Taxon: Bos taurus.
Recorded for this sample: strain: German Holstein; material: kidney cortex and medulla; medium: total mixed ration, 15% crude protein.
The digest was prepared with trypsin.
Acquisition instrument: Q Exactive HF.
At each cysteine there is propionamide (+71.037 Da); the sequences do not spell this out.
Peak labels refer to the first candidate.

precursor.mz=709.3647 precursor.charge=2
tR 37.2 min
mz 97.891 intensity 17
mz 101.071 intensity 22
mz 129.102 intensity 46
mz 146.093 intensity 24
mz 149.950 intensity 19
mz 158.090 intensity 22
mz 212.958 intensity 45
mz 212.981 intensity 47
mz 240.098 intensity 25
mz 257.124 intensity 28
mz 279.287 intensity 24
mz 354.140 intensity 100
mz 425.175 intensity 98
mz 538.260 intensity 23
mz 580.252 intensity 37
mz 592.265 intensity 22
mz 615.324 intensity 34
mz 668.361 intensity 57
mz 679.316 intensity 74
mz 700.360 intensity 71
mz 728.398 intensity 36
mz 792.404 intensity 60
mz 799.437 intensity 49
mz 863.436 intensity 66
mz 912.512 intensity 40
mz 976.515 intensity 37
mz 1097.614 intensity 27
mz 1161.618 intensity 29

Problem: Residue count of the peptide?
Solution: Residue count: 13.

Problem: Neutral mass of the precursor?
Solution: M = (m/z − 1.00728) × 2 = 1416.715 Da.

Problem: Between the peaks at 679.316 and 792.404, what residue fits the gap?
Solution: With a residue mass of 113.084, leucine or isoleucine (L/I) matches the gap of 113.088.

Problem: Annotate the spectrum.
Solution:
- y5, 580.25
- y6, 679.32
- y7, 792.40
- y8, 863.44
- y9, 976.52
- y11, 1161.62
- b2, 257.12
- y1-17, 158.09
- y7-64, 728.40
- y8-64, 799.44
- b2-17, 240.10
- b3-17, 354.14
- b4-17, 425.18
- b5-17, 538.26
- a1, 101.07
- prec-18^2+, 700.36

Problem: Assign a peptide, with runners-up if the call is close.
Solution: QQNALAIVNSGM[Oxidation]R
Conf.: 0.99

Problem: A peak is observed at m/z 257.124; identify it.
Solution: m/z 257.124 is identified as b2, representing the first 2 residues (QQ), charge 1+.

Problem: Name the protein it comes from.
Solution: Aldehyde oxidase 1 (AOX1, P48034), residues 434 to 446; the same sequence is also encoded elsewhere (other genes: 1).

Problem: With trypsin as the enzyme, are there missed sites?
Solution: Missed cleavages: none.